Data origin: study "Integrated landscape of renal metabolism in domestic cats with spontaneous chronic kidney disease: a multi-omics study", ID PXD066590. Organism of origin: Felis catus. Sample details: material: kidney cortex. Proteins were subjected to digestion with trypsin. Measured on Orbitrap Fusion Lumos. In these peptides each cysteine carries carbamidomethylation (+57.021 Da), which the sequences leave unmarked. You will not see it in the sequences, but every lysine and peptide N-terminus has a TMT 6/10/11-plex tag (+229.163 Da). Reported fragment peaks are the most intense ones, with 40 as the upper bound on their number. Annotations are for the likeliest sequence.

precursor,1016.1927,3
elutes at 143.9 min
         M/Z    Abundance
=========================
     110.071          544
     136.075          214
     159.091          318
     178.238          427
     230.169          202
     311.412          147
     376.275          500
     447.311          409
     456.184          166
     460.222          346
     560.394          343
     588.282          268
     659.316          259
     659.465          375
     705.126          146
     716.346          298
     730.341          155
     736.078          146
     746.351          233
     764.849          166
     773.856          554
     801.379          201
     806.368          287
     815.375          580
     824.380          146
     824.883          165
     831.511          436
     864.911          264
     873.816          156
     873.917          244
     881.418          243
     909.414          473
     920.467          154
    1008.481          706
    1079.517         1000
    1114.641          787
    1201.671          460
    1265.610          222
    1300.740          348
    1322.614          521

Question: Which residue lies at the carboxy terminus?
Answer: It is lysine (K).

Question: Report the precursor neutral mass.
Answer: With 1.00728 as the proton mass, (m/z − 1.00728) × 3 = 3045.556 Da.

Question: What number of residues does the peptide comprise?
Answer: A total of 24 residues.

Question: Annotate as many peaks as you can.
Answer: 1079.52 b8, 1114.64 y8, 1008.48 b7, 815.38 b13-H2O++, 773.86 b12++, 110.07 Imm-H, 1322.61 b10, 376.28 y1, 909.41 b6, 1201.67 y9, 831.51 y6, 447.31 y2, 659.47 y4, 1300.74 y10, 460.22 b2, 560.39 y3, 159.09 Imm-W, 588.28 b3, 864.91 b14-H2O++, 659.32 b4, 873.92 b14++, 881.42 a6, 746.35 b5, 1265.61 b9, 136.08 Imm-Y, 230.17 intact tag, 764.85 b12-H2O++, 456.18 internal PWGD, 824.88 b13++ isotope, 730.34 b11++, 824.38 b13++

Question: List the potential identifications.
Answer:
* DDQASYVAWGHSTVVSPWGDVLAK	firm

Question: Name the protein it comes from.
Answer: Omega-amidase NIT2 (NIT2, A0ABI7X7W6), residues 218 to 241.